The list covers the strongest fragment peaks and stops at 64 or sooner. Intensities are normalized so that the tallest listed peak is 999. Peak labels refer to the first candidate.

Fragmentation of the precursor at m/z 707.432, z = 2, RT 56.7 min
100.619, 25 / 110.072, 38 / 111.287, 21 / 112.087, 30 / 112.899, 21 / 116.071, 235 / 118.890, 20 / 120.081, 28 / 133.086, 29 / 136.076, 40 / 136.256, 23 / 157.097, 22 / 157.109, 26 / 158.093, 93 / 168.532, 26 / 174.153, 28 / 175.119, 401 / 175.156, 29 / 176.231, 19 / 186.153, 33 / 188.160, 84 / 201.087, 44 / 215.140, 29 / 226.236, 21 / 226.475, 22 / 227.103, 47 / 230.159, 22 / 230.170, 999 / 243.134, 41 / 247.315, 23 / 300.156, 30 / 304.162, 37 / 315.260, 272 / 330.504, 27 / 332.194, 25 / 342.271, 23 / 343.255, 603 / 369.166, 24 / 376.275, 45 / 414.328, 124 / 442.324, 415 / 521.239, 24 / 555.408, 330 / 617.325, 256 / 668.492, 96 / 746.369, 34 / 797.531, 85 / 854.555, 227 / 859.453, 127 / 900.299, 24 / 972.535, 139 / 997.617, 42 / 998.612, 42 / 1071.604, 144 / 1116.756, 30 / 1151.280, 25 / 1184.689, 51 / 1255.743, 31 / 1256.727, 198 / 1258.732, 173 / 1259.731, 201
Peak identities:
| m/z | ion |
|---|---|
| 230.170 | whole tag |
| 343.255 | b1 |
| 442.324 | b2 |
| 175.119 | y1 |
| 555.408 | b3 |
| 315.260 | a1 |
| 617.325 | y5 |
| 854.555 | b6 |
| 1071.604 | y9 |
| 972.535 | y8 |
| 859.453 | y7 |
| 414.328 | a2 |
| 668.492 | b4 |
| 158.093 | y1-NH3 |
| 797.531 | b5 |
| 201.087 | GE[Methyl] internal |
| 998.612 | b7 13C |
| 997.617 | b7 |
| 243.134 | LE internal |
| 304.162 | y2 |
| 746.369 | y6 |
| 300.156 | LEG internal |
| 112.087 | R-NH3 immonium |
| 215.140 | LE-CO internal |
| 157.109 | y1-H2O |
Sequence: [TMT6plex]-LVILEGE[Methyl]LER
How sure: probable
Runners-up: -
Elemental formula: C61[13C]4H113N14[15N]O19
Backbone bonds with an ion: 9 of 9
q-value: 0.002
From protein: Tropomyosin beta chain (Tpm2, P58774)
Position in protein: 169-178
Organism: Mus musculus
Measured neutral mass: 1412.849 Da

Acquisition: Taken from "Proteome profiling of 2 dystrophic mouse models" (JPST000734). Taxonomy: Mus musculus. Sample details: strain: C57BL/6 background; material: tibialis anterior muscle; health: mixed: healthy and Duchenne muscular dystrophy models; time: 80 weeks of age; multiplexed genotypes: wild type, mdx, mdx52 (3 mice each); fraction: IEF fraction 72. The proteins were cleaved with trypsin. Run on Q Exactive, fragmented with HCD.